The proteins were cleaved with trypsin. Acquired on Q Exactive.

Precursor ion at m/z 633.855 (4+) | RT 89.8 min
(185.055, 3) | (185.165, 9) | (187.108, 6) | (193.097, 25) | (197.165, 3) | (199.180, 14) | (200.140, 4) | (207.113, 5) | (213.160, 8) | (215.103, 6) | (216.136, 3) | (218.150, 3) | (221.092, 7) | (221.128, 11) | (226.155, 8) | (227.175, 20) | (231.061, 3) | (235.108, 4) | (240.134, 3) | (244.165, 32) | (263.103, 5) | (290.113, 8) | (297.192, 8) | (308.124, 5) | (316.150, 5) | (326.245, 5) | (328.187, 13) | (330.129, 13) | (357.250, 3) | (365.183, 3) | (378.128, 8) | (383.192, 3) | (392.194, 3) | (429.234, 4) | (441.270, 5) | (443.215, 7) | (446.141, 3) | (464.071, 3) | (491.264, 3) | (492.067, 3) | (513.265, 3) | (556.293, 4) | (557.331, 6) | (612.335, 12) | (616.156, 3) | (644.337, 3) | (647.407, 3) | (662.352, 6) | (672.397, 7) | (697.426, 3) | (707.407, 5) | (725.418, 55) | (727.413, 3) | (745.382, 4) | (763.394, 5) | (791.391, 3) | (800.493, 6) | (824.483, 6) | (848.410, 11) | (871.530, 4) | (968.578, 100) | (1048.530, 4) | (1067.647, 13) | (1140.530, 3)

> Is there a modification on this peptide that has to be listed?
No modifications to list.

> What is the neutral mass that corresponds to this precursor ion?
With 1.00728 as the proton mass, (m/z − 1.00728) × 4 = 2531.391 Da.

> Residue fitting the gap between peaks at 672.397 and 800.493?
Gap: 128.096 | Match: lysine (K) | Residue mass: 128.095

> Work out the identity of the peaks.
a2 at 207.113, y2-H2O at 226.155, b2 at 235.108, y2 at 244.165, int PAK at 297.192, int SEV at 316.150, int VLL at 326.245, y6-NH3++ at 328.187, int DDV at 330.129, y3 at 357.250, int FDD at 378.128, int SEVL at 429.234, int DVLL at 441.270, int DDVL at 443.215, int PAKSE at 513.265, int PAKSEV at 612.335, b6-H2O at 644.337, y12++ at 647.407, b6 at 662.352, y6 at 672.397, b7-H2O at 745.382, b7 at 763.394, y7 at 800.493, y8 at 871.530, y9 at 968.578, y10 at 1067.647, b10 at 1140.530

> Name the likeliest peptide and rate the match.
FSKEGLTFDDVLLVPAKSEVLPK [99%]

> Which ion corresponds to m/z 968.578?
What appears at m/z 968.578 is y9, namely the last 9 residues (PAKSEVLPK), charge 1+.

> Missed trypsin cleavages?
Cleavage did not occur after K3 and K17; the total is 2.